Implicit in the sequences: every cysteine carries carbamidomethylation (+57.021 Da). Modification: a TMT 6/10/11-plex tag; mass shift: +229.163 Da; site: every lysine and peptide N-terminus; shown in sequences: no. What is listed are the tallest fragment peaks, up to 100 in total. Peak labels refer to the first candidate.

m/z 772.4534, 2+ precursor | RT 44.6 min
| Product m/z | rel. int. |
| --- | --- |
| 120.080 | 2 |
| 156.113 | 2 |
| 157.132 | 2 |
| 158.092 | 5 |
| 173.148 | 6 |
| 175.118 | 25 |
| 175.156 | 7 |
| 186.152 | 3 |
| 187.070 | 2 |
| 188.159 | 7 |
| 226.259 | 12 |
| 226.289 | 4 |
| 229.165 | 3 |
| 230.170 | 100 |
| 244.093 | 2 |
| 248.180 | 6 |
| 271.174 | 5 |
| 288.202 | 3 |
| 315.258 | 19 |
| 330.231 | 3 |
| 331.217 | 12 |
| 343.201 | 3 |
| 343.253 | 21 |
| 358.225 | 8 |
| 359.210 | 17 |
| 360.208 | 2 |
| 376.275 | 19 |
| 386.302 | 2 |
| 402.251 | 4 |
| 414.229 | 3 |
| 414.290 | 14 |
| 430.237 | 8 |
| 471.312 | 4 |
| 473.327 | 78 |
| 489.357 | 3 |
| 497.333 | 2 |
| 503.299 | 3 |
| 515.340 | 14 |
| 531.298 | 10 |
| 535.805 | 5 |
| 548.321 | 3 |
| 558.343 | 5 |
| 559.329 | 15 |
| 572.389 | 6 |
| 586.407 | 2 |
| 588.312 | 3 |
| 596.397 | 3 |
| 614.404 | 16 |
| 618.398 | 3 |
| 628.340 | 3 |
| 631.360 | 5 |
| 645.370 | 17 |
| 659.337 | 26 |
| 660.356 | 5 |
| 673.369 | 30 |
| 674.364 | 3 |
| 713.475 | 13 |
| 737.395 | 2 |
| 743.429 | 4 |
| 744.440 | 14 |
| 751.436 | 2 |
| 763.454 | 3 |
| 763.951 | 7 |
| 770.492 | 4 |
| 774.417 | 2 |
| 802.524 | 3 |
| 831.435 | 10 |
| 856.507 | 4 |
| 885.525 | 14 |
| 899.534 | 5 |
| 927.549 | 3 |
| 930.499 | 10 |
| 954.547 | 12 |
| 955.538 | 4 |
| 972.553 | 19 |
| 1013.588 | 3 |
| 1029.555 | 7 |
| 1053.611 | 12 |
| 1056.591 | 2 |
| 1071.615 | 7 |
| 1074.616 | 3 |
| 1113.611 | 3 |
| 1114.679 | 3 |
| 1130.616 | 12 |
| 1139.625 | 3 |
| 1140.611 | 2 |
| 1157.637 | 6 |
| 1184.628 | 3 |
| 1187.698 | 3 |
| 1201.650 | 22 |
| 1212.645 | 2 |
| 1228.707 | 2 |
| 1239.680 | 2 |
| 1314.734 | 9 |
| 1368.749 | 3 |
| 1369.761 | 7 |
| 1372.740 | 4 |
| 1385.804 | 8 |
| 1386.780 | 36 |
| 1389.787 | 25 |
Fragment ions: y1 at 175.118, y2 at 288.202, y6 at 645.370, y7 at 774.417, y8 at 831.435, y9 at 930.499, y10 at 1029.555, y11 at 1130.616, y12 at 1201.650, b1 at 343.253, b2 at 414.290, b3 at 515.340, b4 at 614.404, b5 at 713.475, b6 at 770.492, b7 at 899.534, b8 at 1013.588, b10 at 1157.637, y1-NH3 at 158.092, y2-NH3 at 271.174, y6-NH3 at 628.340, y12-NH3 at 1184.628, b3-H2O at 497.333, b4-H2O at 596.397, b10-H2O at 1139.625, b10-NH3 at 1140.611, b11-NH3 at 1239.680, a1 at 315.258, a2 at 386.302, a4 at 586.407, p-H2O^2 at 763.454, p-NH3^2 at 763.951, intact tag at 230.170
ID: LATVVGENGSVLR
Posterior probability: 99%
Elemental formula: C64[13C]4H119N18[15N]O21
Precursor mass error: -0.6 ppm
Bond coverage: 11 of 12
From protein: Inner centromere protein (INCENP, Q9NQS7)
Residues: 110-122
Order not fixed by the main ion series: G9-S10

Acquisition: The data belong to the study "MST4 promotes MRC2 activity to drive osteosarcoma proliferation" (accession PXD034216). Source species: Homo sapiens. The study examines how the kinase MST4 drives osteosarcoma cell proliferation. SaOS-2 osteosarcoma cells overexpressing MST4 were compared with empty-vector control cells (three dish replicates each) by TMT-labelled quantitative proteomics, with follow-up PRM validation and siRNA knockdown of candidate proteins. Recorded for this sample: strain: SaOS-2; material: osteosarcoma cells; tmt mix: MST4 overexpression and empty vector control, three replicates each. For digestion, trypsin was used. Acquisition details: instrument Orbitrap Fusion, fragmentation HCD.